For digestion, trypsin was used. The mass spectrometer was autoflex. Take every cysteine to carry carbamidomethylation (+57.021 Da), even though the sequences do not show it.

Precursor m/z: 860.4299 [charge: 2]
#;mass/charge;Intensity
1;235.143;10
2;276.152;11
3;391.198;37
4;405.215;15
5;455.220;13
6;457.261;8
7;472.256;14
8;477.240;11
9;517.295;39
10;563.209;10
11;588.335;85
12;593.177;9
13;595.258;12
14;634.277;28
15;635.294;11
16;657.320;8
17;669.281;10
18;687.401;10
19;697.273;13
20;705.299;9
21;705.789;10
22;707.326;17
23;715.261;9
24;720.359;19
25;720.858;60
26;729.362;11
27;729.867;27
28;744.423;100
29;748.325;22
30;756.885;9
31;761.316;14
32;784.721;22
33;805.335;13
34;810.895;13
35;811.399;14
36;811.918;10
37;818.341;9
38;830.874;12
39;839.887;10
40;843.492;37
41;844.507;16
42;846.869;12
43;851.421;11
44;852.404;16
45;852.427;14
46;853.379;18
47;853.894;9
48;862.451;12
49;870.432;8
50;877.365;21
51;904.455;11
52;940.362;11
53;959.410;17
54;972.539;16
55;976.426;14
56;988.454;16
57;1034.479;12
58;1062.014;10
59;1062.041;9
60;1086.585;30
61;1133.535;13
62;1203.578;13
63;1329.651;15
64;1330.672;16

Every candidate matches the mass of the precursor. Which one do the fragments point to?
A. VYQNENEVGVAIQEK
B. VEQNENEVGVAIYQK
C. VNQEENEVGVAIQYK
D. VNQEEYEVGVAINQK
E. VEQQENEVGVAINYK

Option: A; peptide: VYQNENEVGVAIQEK. Counting the matched b and y ions gives 17 for A, 1 for B, 1 for C, 1 for D and 1 for E.

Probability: 99%
Peaks accounted for:
- 744.423: y(7)
- 588.335: y(5)
- 720.858: y(13)-17(2+)
- 517.295: y(4)
- 843.492: y(8)
- 391.198: b(3)
- 1086.585: y(10)
- 634.277: b(5)
- 748.325: b(6)
- 877.365: b(7)
- 720.359: y(13)-18(2+)
- 959.410: b(8)-17
- 972.539: y(9)
- 1329.651: y(12)
- 976.426: b(8)
- 811.399: y(14)(2+) iso1
- 1203.578: b(11)
- 810.895: y(14)(2+)
- 276.152: y(2)
- 851.421: precursor-18(2+)
- 729.362: y(13)(2+)
- 235.143: a(2)
- 687.401: y(6)